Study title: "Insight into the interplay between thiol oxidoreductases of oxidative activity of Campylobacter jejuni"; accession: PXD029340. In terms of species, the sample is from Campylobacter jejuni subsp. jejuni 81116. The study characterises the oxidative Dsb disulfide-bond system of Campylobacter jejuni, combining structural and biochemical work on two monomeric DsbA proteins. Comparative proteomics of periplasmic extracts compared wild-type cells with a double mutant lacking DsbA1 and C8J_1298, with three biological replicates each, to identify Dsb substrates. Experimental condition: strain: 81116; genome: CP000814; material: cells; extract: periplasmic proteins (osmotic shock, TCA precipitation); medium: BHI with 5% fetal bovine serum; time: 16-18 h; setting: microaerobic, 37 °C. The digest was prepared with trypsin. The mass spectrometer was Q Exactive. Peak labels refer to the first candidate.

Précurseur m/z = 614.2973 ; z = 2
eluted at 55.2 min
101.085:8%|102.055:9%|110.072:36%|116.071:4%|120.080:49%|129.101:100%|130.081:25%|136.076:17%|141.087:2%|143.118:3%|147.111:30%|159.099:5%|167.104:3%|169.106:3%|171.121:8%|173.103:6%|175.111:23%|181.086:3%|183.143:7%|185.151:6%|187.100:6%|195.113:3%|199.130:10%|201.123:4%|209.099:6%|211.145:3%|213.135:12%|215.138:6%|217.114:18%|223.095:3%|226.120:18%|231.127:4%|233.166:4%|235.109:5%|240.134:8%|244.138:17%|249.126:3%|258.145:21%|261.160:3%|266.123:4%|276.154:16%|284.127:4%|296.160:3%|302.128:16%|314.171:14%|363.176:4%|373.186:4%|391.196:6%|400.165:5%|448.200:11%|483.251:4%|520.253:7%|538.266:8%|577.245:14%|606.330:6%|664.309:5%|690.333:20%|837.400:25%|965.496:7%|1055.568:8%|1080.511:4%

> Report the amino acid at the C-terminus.
K = lysine.

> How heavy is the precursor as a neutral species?
1226.580 Da, found by subtracting 1.00728 from the m/z and multiplying the difference by 2.

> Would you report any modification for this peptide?
None to report.

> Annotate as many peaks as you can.
102.055 is Imm-E; 120.080 is Imm-F; 129.101 is y1-H2O; 147.111 is y1; 235.109 is a2; 258.145 is y2-H2O; 276.154 is y2; 373.186 is b3-H2O; 391.196 is b3; 448.200 is y4; 483.251 is y8²⁺; 520.253 is b4-H2O; 538.266 is b4; 577.245 is y5; 690.333 is y6; 837.400 is b7; 965.496 is y8; 1080.511 is y9

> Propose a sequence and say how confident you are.
FDKFLEGDEK
Reliability: almost certain, 99%
Other possibilities: n/a

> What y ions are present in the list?
y1, y2, y4, y5, y6, y8 and y9.

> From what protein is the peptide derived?
Cytochrome-c peroxidase (A9333_06535, A0A5T0DZ89), residues 198 to 207; number of other genes with the same peptide: 13.

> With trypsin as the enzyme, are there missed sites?
1, namely after K3.

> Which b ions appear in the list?
b3, b4 and b7.